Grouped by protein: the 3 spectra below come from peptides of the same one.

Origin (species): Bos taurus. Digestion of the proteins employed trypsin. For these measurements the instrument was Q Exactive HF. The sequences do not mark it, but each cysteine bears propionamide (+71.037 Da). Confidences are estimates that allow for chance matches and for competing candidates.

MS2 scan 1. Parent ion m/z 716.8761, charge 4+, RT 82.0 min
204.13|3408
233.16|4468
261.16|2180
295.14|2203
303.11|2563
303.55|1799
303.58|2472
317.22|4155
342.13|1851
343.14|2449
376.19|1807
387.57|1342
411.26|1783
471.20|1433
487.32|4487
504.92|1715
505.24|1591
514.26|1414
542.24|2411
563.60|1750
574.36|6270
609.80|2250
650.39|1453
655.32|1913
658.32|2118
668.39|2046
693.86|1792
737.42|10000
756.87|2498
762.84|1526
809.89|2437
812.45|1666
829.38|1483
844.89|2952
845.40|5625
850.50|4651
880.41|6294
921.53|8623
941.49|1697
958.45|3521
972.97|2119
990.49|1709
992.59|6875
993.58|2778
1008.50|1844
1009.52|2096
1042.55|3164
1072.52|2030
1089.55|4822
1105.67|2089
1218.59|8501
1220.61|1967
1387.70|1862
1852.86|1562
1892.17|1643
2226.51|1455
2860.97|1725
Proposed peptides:
  FLDDERTLVEPACGAALAAIYSGLLGK (confident, 99%)
Ion assignments:
204.13	y2
233.16	a2
261.16	b2
303.11	internal ACG
317.22	y3
343.14	internal PAC
376.19	b3
471.20	internal PACGA
487.32	y5
542.24	internal PACGAA
574.36	y6
609.80	b10++
658.32	b11++
693.86	b12++
737.42	y7
844.89	b15++
845.40	b15++ iso1
850.50	y8
880.41	b16++
921.53	y9
990.49	b8
992.59	y10
1072.52	b9-NH3
1089.55	b9
1105.67	y11
1218.59	b10
Further peaks fit a co-eluting peptide: SPIILGSPEDVTEFLEIYK [z=3] - b4 411.26, b7 668.39, y6 812.45, y7 941.49, b10 1009.52, y8 1042.55

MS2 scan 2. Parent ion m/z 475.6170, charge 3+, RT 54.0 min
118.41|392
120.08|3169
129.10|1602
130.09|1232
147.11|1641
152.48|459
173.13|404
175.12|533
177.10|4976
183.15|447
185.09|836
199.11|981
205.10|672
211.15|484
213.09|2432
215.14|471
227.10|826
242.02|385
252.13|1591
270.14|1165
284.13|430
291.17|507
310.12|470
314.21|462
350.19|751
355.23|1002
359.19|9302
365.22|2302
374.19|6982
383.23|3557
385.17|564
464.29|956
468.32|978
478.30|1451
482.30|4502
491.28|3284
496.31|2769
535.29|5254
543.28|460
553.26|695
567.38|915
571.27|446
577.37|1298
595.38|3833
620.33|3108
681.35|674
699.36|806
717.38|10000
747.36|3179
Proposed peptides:
  IPATIVLPEGTSVK (confident, 99%)
Ion assignments:
129.10	y1-H2O
130.09	y1-NH3
147.11	y1
183.15	a2
199.11	internal PE-CO
211.15	b2
215.14	internal TI
227.10	internal PE
252.13	internal PAT-H2O
270.14	internal PAT
314.21	internal TIV
350.19	y7-H2O++
355.23	a4
359.19	y7++
365.22	b4-H2O
383.23	b4
385.17	internal PEGT
468.32	a5
478.30	b5-H2O
482.30	internal PATIV
491.28	y5
496.31	b5
567.38	a6
571.27	internal PEGTSV
577.37	b6-H2O
595.38	b6
620.33	y6
699.36	y7-H2O
717.38	y7

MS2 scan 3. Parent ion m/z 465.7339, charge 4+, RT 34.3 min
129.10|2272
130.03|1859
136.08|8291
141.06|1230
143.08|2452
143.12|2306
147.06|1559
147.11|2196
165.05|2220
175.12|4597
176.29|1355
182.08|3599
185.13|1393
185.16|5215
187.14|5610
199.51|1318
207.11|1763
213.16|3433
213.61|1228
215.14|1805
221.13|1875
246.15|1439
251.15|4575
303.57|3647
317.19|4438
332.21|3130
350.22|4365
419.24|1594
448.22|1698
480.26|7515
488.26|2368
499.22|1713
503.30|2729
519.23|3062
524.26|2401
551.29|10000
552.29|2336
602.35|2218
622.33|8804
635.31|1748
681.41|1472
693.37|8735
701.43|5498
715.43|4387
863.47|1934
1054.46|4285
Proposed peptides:
  HLVCSSGGNAGIAAAYAAR (confident, 99%)
Ion assignments:
136.08	imm(Y)
143.08	internal AA
175.12	y1
185.13	internal IA
185.16	internal LV-CO
213.16	internal LV
246.15	y2
251.15	b2
317.19	y3
332.21	b3-H2O
350.22	b3
480.26	y4
499.22	b10++
519.23	b11-NH3++
524.26	b4
551.29	y5
622.33	y6
693.37	y7
863.47	y9
1054.46	b11

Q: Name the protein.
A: L-serine deaminase (SDSL, A5PKH5).

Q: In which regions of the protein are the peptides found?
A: HLVCSSGGNAGIAAAYAAR (66-84), IPATIVLPEGTSVK (88-101), FLDDERTLVEPACGAALAAIYSGLLGK (264-290).

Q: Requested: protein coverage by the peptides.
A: The peptides cover 60 of the 329 residues, i.e. 18%.